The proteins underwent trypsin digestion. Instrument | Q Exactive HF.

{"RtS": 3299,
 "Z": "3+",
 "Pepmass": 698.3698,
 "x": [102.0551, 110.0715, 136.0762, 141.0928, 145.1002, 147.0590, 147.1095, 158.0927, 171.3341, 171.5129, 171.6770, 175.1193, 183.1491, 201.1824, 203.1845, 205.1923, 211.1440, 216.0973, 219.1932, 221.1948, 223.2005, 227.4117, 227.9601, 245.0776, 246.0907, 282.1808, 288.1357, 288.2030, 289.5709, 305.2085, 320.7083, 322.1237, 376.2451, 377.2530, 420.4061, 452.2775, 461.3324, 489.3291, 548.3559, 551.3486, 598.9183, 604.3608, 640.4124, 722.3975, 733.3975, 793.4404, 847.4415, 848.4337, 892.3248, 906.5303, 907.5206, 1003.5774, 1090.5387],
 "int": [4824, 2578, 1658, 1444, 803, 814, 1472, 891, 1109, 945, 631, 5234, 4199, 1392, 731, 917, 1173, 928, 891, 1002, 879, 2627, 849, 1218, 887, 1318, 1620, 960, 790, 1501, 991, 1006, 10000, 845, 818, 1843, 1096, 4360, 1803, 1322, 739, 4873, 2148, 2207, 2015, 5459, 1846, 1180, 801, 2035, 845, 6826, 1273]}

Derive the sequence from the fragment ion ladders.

In neutral form, the 3+ precursor at m/z 698.3698 has a mass of 2092.088 Da.

For the y series, read from the C-terminus and start from water plus a proton (19.018):
y1 175.1193: +156.1015 = R
y2 288.2030: +113.0837 = L/I
y4 548.3559: +260.1529 = a gap that may be F + L/I (this step gives no order)
y(n) 722.3975: +174.0416 = unidentified residues
y(n) 793.4404: +71.0429 = A
y(n) 906.5303: +113.0899 = L/I
y(n) 1003.5774: +97.0471 = P
Going from the last y ion to the whole peptide (MH+): 1089.52 = unidentified residues

From the N-terminus, the b series, with one proton (1.007) as its origin:
b1 376.2451: +375.2378 = A with the terminal +304.21
b2 489.3291: +113.0840 = L/I
b3 604.3608: +115.0317 = D
b4 733.3975: +129.0367 = E
b5 847.4415: +114.0440 = N
b7 1090.5387: +243.0972 = a gap that may be D + Q, or E + N, or G + W (this step gives no order)

Together the steps give [+304.2054]-ALDEN[243.0972]PLA[174.0416][260.1529]LR, with each open stretch written as its mass. Leu and Ile weigh the same, so both are written L.

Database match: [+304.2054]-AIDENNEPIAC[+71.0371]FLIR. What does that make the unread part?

243.0972 = NE (calculated 243.086)
174.0416 = C[+71.0371] (calculated 174.046)
260.1529 = FL (calculated 260.152)
The peptide's calculated mass is 2092.093 Da.

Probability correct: 90%
Ions assigned: {"102.0551": "Imm-E", "158.0927": "y1-NH3", "175.1193": "y1", "183.1491": "int PI-CO", "211.1440": "int PI", "245.0776": "int DE", "246.0907": "int AC[+71.0371]", "282.1808": "int PIA", "288.2030": "y2", "322.1237": "int C[+71.0371]F", "376.2451": "b1", "461.3324": "a2", "489.3291": "b2", "548.3559": "y4", "604.3608": "b3", "722.3975": "y5", "733.3975": "b4", "793.4404": "y6", "847.4415": "b5", "906.5303": "y7", "1003.5774": "y8", "1090.5387": "b7"}